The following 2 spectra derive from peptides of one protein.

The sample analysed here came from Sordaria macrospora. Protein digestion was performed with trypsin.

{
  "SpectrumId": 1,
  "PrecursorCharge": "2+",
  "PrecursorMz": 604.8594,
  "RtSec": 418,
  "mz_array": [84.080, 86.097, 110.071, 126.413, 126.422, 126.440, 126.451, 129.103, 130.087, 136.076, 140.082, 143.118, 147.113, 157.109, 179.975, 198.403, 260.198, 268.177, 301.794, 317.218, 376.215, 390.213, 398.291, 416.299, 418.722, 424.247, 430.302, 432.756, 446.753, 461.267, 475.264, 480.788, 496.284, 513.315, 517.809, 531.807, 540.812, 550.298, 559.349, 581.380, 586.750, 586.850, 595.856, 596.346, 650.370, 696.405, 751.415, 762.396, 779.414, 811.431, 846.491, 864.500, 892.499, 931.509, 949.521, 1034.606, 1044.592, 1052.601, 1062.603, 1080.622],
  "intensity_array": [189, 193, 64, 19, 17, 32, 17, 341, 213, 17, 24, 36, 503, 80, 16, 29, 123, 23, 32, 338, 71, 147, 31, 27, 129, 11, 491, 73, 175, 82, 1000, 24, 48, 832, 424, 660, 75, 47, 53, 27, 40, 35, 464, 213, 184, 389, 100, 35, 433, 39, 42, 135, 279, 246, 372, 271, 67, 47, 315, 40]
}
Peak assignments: [(475.264, "b8(2+)"), (513.315, "b4"), (531.807, "b9(2+)"), (147.113, "y1"), (430.302, "y4"), (595.856, "parent-H2O(2+)"), (779.414, "b6"), (517.809, "y9-H2O(2+)"), (696.405, "y6"), (949.521, "b8"), (129.103, "y1-H2O"), (317.218, "y3"), (1062.603, "b9"), (892.499, "b7"), (1034.606, "y9-H2O"), (931.509, "b8-H2O"), (130.087, "y1-NH3"), (596.346, "parent-NH3(2+)"), (86.097, "imm L/I"), (84.080, "imm K-NH3"), (650.370, "b5"), (446.753, "b7(2+)"), (390.213, "b6(2+)"), (864.500, "a7"), (260.198, "y2"), (1044.592, "b9-H2O"), (110.071, "imm H"), (559.349, "y5"), (496.284, "b4-NH3"), (1052.601, "y9"), (811.431, "y7"), (762.396, "b6-NH3"), (398.291, "b3"), (268.177, "b2-NH3")]
Best match: RKLDHELGIK - 99%

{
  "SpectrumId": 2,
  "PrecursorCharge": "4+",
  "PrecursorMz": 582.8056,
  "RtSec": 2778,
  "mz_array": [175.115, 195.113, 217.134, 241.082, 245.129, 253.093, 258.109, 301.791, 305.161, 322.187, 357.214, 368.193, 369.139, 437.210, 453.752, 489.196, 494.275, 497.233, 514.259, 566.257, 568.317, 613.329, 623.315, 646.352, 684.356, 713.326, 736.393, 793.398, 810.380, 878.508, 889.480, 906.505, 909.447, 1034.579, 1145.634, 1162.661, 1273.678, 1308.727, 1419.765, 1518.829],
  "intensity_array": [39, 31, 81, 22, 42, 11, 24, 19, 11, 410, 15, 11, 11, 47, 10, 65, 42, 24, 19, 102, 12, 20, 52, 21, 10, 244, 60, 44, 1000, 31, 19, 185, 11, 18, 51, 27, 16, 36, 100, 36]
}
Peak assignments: [(810.380, "y6"), (322.187, "y2"), (713.326, "y5"), (906.505, "b8"), (566.257, "y4"), (1419.765, "b12"), (217.134, "PF-CO internal"), (489.196, "PFED internal"), (736.393, "b6"), (623.315, "b5"), (1145.634, "b10-NH3"), (437.210, "y3"), (245.129, "PF internal"), (494.275, "b4"), (1518.829, "b13"), (878.508, "a8"), (1162.661, "b10"), (258.109, "QE internal"), (646.352, "b11(2+)"), (514.259, "KQEQ internal"), (889.480, "b8-NH3"), (357.214, "b3"), (305.161, "y2-NH3"), (253.093, "DH internal"), (909.447, "y7"), (453.752, "b8(2+)")]
Best match: KLDHELGIKQEQVPFEDFR - 99%

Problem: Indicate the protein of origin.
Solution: isopentenyl-diphosphate Delta-isomerase (SMACR_04800, A0A8S9A3L4).

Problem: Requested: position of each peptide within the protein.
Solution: RKLDHELGIK (139-148), KLDHELGIKQEQVPFEDFR (140-158).

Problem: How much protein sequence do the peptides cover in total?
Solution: 8%, that is 20 of 256 residues.